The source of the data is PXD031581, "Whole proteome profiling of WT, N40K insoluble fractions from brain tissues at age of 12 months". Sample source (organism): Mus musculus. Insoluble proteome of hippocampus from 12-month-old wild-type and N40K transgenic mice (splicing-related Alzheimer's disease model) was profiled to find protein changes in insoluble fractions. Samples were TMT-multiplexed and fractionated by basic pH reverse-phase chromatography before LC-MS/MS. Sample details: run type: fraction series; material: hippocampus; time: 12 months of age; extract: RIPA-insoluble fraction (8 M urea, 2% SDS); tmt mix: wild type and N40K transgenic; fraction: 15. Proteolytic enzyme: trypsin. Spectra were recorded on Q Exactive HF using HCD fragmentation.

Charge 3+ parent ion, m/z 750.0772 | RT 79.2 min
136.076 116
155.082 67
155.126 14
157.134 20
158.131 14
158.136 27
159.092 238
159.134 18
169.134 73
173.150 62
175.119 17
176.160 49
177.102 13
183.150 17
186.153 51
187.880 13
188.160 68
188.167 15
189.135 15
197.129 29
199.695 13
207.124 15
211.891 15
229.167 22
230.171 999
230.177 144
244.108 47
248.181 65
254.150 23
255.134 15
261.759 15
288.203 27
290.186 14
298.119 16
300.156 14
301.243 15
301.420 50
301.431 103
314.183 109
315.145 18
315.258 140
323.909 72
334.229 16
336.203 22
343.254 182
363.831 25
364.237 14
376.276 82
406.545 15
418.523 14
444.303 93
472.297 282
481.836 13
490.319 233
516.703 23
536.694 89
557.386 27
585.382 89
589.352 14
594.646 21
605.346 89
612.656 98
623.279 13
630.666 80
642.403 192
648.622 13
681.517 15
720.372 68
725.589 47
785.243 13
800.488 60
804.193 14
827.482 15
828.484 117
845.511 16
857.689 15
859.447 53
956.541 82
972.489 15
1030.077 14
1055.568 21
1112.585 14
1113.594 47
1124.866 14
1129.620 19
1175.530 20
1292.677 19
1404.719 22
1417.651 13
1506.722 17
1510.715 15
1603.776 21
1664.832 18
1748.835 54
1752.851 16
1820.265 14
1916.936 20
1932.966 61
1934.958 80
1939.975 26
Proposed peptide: [TMT6plex]-IELGWQYGPVRDDNK[TMT6plex]
How sure: 99%
Alternatives: -
Modifications: a TMT 6/10/11-plex tag on the N-terminus and a TMT 6/10/11-plex tag on K15
Formula: C96[13C]8H160N24[15N]2O29
Calculated mass: 2247.2054 Da
Explained intensity: 57%
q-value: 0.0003
Protein: Ryanodine receptor 2 (Ryr2, E9Q401)
Residues: 898-912
Protein's organism: Mus musculus
Observed mass: 2247.210 Da
Order not shown by the fragments: G8-R11
Peaks accounted for: y1 376.28, y2 490.32, y3 605.35, y4 720.37, y8 1129.62, y9 1292.68, b1 343.25, b2 472.30, b3 585.38, b4 642.40, b5 828.48, b6 956.54, y5-NH3 859.45, y7-NH3 1055.57, y8-NH3 1112.59, a1 315.26, a2 444.30, a3 557.39, a5 800.49, internal GPV 254.15, internal ELG 300.16, immonium Y 136.08, immonium W 159.09, intact tag 230.17